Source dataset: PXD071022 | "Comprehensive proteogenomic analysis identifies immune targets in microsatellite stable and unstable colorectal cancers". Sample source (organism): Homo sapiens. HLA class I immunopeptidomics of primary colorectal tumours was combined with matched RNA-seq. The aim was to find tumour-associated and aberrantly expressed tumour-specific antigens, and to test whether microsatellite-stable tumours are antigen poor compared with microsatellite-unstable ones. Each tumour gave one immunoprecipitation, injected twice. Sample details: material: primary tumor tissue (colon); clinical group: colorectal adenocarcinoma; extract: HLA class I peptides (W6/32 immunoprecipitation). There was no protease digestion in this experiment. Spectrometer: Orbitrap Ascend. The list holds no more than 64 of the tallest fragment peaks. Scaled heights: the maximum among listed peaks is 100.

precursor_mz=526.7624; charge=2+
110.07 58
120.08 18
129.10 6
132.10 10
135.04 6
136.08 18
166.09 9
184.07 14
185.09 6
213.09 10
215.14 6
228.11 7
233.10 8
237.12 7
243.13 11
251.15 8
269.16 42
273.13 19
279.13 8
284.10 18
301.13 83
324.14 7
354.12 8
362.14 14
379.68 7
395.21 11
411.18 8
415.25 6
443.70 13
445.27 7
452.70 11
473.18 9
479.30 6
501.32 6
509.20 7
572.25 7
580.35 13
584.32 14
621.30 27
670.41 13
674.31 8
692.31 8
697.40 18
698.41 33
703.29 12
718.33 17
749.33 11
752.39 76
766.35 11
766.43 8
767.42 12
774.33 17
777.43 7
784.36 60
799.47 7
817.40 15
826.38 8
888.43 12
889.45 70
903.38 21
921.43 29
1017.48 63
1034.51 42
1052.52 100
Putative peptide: YHGDTPLHI, probability 0.99
Precursor mass error: +1.5 ppm | Intensity explained: 50% | Cleavages seen: 6 of 8 | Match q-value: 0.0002 | Source protein: Histone-lysine N-methyltransferase EHMT2 (EHMT2, Q96KQ7) | Location: 849-857 | Precursor neutral mass: 1051.510 Da
Ions assigned:
110.07 58 imm H
120.08 18 none
129.10 6 none
132.10 10 y1
135.04 6 none
136.08 18 imm Y
166.09 9 none
184.07 14 none
185.09 6 none
213.09 10 none
215.14 6 none
228.11 7 none
233.10 8 none
237.12 7 none
243.13 11 none
251.15 8 y2-H2O
269.16 42 y2
273.13 19 a2
279.13 8 none
284.10 18 none
301.13 83 b2
324.14 7 none
354.12 8 none
362.14 14 none
379.68 7 none
395.21 11 none
411.18 8 none
415.25 6 none
443.70 13 none
445.27 7 none
452.70 11 none
473.18 9 b4
479.30 6 y4
501.32 6 none
509.20 7 none
572.25 7 none
580.35 13 y5
584.32 14 none
621.30 27 none
670.41 13 none
674.31 8 none
692.31 8 none
697.40 18 none
698.41 33 none
703.29 12 none
718.33 17 none
749.33 11 none
752.39 76 y7
766.35 11 b7-H2O
766.43 8 none
767.42 12 none
774.33 17 none
777.43 7 none
784.36 60 b7
799.47 7 none
817.40 15 none
826.38 8 none
888.43 12 none
889.45 70 y8
903.38 21 none
921.43 29 b8
1017.48 63 none
1034.51 42 none
1052.52 100 precursor